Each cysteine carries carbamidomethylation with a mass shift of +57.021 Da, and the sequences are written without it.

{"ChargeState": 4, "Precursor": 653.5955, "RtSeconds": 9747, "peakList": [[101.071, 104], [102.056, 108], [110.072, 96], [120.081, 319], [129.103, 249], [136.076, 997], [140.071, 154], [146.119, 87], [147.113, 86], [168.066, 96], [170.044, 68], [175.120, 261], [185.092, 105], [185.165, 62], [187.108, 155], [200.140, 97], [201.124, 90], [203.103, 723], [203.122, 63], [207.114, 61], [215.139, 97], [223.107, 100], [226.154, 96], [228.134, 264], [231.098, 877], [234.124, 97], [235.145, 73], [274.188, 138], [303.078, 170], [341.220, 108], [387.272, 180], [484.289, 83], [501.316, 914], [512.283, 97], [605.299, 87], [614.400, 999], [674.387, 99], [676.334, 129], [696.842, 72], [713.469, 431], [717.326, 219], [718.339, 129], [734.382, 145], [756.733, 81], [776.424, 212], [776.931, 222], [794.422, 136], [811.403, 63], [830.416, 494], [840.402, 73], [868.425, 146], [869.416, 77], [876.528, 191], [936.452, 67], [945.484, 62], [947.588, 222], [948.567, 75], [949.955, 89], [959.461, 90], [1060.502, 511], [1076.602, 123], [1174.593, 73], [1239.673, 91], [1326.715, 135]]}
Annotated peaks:
175.120: y1 +R
274.188: y2 +V
387.272: y3 +I
501.316: y4 +N
614.400: y5 +L
713.469: y6 +V
876.528: y7 +Y
1076.602: y9 +EA
1239.673: y10 +Y
1326.715: y11 +S
776.424: y13^2 +PK
756.733: y19^3
794.422: y20^3 +I
231.098: b2 +TE
734.382: b6
945.484: b8 +PN
1060.502: b9 +D
868.425: b15^2
949.955: b16^2 +Y
484.289: y4-NH3
203.103: a2
200.140: internal LN-CO
201.124: internal IS
226.154: internal PK
228.134: internal LN
341.220: internal LNI
676.334: internal PKSYEA
102.056: imm E
120.081: imm F
136.076: imm Y
776.931: y13^2 M+1
Plausible peptides:
1. TEISFRPNDPKSYEAYVLNIVR [99%]
Modified residues: none
Share of listed intensity explained: 70%
Cleavages seen: 15 of 21
Source protein: Sodium/potassium-transporting ATPase subunit beta-1 (ATP1B1, P05026)
Species: Homo sapiens

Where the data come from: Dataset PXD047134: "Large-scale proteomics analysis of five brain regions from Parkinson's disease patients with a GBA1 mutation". Source organism: Homo sapiens. Non-targeted proteomics of post-mortem brain tissue from Parkinson's disease patients with a GBA1 mutation, idiopathic Parkinson's disease patients and matched controls. The study asks how protein levels and pathways differ between these groups across five brain regions. The sample: material: brain tissue; clinical group: idiopathic Parkinson's disease. The protease here was trypsin. Instrument: Q Exactive HF (fragmentation by HCD).